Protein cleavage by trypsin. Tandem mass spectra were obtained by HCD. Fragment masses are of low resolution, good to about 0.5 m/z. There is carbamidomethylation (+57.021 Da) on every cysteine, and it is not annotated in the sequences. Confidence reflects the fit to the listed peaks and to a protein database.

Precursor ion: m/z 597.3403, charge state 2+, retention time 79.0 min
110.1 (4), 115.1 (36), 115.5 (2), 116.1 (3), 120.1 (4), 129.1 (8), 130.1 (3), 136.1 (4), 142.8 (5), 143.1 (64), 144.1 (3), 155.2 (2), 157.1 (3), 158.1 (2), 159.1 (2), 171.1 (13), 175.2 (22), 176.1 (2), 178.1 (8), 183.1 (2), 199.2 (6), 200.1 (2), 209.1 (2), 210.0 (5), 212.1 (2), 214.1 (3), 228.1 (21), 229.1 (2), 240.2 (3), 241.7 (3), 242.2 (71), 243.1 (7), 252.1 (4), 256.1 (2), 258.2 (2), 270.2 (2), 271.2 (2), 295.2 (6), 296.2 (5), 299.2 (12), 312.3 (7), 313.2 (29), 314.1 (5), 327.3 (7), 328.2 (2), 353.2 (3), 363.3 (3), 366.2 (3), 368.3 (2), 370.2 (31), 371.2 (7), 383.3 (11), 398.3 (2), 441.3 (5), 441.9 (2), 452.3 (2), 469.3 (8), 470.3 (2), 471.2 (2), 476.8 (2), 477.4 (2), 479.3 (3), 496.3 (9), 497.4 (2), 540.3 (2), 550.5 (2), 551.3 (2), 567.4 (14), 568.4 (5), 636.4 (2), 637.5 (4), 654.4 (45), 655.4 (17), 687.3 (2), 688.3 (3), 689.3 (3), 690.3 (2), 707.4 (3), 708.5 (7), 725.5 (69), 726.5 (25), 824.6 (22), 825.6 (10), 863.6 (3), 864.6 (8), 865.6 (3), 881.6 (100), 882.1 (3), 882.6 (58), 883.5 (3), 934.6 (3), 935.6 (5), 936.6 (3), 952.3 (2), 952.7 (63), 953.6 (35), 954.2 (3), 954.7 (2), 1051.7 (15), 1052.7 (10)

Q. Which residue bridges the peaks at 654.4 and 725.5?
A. The spacing of 71.1 matches alanine (A), whose residue mass is 71.0.

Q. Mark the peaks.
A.
110.1,imm. H
115.1,a1
143.1,b1
175.2,y1
214.1,a2
242.2,b2
312.3,y2
313.2,b3
366.2,y3-17
370.2,b4
371.2,b4 M+1
383.3,y3
469.3,b5
470.3,b5 M+1
479.3,y4-17
496.3,y4
497.4,y4 M+1
540.3,b6
567.4,y5
568.4,y5 M+1
636.4,y6-18
637.5,y6-17
654.4,y6
655.4,y6 M+1
707.4,y7-18
708.5,y7-17
725.5,y7
726.5,y7 M+1
824.6,y8
825.6,y8 M+1
863.6,y9-18
881.6,y9
934.6,y10-18
935.6,y10-17
936.6,y10-17 M+1
952.7,y10
953.6,y10 M+1
1051.7,y11
1052.7,y11 M+1

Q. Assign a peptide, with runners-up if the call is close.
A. [+43.0058]-VVAGVASALAHR (85%)